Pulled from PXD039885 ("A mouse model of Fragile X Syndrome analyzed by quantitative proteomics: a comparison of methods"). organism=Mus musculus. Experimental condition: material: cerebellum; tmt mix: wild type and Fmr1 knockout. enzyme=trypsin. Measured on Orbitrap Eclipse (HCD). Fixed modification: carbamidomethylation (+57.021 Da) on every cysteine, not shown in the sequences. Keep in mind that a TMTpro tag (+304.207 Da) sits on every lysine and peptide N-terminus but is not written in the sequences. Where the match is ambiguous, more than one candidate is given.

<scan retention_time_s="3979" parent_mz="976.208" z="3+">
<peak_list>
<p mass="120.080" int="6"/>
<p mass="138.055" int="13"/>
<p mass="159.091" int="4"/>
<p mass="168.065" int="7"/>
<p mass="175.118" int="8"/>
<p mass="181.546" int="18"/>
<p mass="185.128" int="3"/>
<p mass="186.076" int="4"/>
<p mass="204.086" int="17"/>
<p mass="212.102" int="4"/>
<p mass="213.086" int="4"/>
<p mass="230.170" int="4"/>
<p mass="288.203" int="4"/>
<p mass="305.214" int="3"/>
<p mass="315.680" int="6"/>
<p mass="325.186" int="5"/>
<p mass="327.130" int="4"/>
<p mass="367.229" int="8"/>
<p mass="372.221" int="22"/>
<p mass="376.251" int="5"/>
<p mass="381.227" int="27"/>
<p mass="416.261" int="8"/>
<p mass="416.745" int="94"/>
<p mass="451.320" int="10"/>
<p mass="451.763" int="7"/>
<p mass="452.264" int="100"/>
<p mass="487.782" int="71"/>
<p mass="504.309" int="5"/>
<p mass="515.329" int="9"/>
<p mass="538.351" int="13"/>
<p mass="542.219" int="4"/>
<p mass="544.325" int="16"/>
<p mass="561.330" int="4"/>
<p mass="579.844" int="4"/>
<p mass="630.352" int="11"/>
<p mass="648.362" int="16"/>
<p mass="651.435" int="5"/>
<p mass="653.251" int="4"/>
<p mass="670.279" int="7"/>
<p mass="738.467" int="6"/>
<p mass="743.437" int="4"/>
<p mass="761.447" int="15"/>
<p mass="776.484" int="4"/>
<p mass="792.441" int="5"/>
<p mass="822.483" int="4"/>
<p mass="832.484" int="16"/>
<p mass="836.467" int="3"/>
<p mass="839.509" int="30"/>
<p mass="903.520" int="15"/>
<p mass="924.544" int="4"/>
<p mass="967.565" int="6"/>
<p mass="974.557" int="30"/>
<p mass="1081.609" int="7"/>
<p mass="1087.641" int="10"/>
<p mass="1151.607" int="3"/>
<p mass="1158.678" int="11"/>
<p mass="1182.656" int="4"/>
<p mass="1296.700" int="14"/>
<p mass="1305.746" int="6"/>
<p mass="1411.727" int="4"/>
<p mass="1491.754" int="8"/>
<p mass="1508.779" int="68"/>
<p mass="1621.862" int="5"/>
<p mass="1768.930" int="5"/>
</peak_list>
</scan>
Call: AQGSIAAALAFLPDNTNQPNIVQLR
Conf.: near certain
PTMs: only the fixed ones
Elemental formula: C123[13C]7H213N35[15N]2O39
Matched intensity: 43%
Bond coverage: 22 of 24
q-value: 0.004
Protein match: Protein transport protein Sec31A (Sec31a, Q3UPL0)
Location: 758-782
Organism: Mus musculus
Termini: one end was not made by the enzyme
Peaks accounted for: 1508.779 -> y13, 839.509 -> y7, 974.557 -> b8, 648.362 -> b4, 832.484 -> b6, 761.447 -> b5, 903.520 -> b7, 1296.700 -> y11, 1158.678 -> b10, 630.352 -> b4-H2O, 1087.641 -> b9, 515.329 -> y4, 416.261 -> y3, 1491.754 -> y13-NH3, 175.118 -> y1, 670.279 -> int PDNTNQ, 1081.609 -> y9, 967.565 -> y8, 120.080 -> immonium F, 1305.746 -> b11, 325.186 -> int PNI, 1621.862 -> y14, 376.251 -> b1, 504.309 -> b2, 1768.930 -> y15, 743.437 -> b5-H2O, 327.130 -> int PDN, 822.483 -> y7-NH3, 1182.656 -> y10, 1411.727 -> y12, 288.203 -> y2, 542.219 -> int PDNTN, 561.330 -> b3, 305.214 -> cleaved tag